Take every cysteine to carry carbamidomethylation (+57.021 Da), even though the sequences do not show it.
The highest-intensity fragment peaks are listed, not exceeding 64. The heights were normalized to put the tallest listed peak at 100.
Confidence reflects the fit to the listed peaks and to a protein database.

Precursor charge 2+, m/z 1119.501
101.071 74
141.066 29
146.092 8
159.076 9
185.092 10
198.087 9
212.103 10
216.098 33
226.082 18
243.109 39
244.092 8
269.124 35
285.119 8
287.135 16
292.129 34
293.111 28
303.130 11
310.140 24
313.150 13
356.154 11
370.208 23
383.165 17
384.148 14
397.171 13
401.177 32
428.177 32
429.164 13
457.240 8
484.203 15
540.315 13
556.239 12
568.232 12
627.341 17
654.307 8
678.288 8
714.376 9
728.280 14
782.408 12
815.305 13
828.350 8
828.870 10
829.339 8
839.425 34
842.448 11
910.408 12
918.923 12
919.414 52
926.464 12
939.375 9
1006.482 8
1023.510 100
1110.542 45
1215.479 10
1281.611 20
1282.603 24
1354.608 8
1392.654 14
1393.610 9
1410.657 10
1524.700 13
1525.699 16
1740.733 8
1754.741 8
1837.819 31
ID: GTQNPSQDQGN[+0.9840]SPSGKGISSQY
Chance of being right: 55%
Competing matches: GTQNPSQDQ[+0.9840]GNSPSGKGISSQY (prob. 40%)
Protein: Semenogelin-1 (SEMG1, P04279)
Protein positions: 138-159
Fragment matches, assuming the first: y10 (1023.510); Imm-Q (101.071); y18++ (919.414); y11 (1110.542); QN internal (243.109); b3-H2O (269.124); y8 (839.425); y2-H2O (292.129); SQ internal (216.098); PSQD internal (428.177); b4 (401.177); y18 (1837.819); b2-H2O (141.066); y2-NH3 (293.111); y13 (1282.603); y2 (310.140); PSGK internal (370.208); b4-H2O (383.165); b3 (287.135); y4 (484.203); b4-NH3 (384.148); y14-H2O (1392.654); PSGKGI internal (540.315); y3 (397.171); PSQ internal (313.150); y9 (926.464); y18-H2O++ (910.408); PSQDQ internal (556.239); b6-NH3 (568.232); y7 (782.408); SSQ internal (303.130); NP internal (212.103); y14 (1410.657); PS internal (185.092); b12 (1215.479); b9-NH3 (939.375); b2 (159.076); y14-NH3 (1393.610); SQ-H2O internal (198.087); SSQ-H2O internal (285.119); QD internal (244.092); y10-NH3 (1006.482); y6 (654.307); b8 (828.350)

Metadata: The sample analysed here came from Homo sapiens. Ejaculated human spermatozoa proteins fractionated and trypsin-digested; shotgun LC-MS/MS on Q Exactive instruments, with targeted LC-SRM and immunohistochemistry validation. Sample conditions: material: ejaculated spermatozoa. MS/MS fragmentation: HCD.